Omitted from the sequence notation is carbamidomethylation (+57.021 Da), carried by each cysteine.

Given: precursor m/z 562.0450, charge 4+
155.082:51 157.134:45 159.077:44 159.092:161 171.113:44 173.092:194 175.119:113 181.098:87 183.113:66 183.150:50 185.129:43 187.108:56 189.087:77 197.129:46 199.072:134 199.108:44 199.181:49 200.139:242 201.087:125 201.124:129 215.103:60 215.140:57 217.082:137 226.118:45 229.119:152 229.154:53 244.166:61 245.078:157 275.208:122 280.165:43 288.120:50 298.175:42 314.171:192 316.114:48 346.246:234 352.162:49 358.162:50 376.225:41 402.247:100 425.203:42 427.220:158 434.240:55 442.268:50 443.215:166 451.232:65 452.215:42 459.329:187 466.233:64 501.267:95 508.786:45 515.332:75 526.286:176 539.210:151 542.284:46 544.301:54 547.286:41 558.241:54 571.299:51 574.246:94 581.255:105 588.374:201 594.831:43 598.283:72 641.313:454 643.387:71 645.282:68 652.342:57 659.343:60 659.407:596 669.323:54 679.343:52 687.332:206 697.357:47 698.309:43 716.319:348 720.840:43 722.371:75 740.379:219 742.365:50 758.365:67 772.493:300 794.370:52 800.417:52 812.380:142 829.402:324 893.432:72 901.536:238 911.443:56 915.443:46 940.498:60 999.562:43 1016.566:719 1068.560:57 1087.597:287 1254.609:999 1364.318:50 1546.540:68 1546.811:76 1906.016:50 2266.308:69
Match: AAADKGDSLLDTADEIAEIAKK (confidence 0.99)
Modifications: none
Calculated mass: 2244.1485 Da
Error: +1.1 ppm
Share of listed intensity explained: 38%
Backbone bonds with an ion: 13 of 21
Protein: Dihydroxyacetone kinase subunit L (dhaL, A0A0B7H270)
Observed mass: 2244.151 Da
Stretches of unproven order: A1-S8
Peak assignments:
  275.21 y2
  346.25 y3
  459.33 y4
  588.37 y5
  659.41 y6
  772.49 y7
  901.54 y8
  1016.57 y9
  508.79 y9(2+)
  1087.60 y10
  544.30 y10(2+)
  594.83 y11(2+)
  652.34 y12(2+)
  716.32 b8
  829.40 b9
  442.27 y8-18(2+)
  800.42 y15-17(2+)
  698.31 b8-18
  812.38 b9-17
  288.12 internal DTA
  314.17 internal EIA
  316.11 internal ADE
  358.16 internal DEI
  443.22 internal EIAE

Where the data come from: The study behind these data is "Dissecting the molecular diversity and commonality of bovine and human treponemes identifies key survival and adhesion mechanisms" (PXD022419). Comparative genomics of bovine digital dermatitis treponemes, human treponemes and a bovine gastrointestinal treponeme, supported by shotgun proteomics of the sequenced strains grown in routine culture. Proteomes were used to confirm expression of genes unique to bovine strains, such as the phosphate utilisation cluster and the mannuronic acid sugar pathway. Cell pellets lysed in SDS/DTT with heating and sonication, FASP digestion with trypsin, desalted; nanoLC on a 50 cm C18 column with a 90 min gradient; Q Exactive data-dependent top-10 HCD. Sample conditions: organism: Treponema phagedenis; material: cell pellet. Proteins were cut into peptides with trypsin. What were the spectra measured on? Q Exactive.